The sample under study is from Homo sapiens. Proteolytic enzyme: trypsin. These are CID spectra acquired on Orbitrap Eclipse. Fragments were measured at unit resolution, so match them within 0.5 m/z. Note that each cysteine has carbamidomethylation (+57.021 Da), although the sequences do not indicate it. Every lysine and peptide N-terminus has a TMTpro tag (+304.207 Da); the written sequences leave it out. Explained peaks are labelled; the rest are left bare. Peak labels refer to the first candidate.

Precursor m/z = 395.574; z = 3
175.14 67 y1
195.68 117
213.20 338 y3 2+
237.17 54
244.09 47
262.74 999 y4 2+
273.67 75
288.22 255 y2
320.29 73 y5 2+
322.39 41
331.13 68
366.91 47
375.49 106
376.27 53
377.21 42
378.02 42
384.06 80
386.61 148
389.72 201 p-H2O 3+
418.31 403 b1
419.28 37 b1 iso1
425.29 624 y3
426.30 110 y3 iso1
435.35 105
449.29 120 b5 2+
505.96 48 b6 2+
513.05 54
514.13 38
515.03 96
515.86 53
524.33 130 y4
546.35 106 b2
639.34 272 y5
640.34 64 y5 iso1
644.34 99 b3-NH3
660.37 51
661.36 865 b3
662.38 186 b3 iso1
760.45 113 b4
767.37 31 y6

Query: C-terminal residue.
The residue is arginine (R).

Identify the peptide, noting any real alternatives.
IQDVHLR (99%)

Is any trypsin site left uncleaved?
Missed sites: 0.

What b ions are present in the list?
b1, b2, b3, b4, b5 and b6.

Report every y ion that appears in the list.
y1, y2, y3, y4, y5 and y6.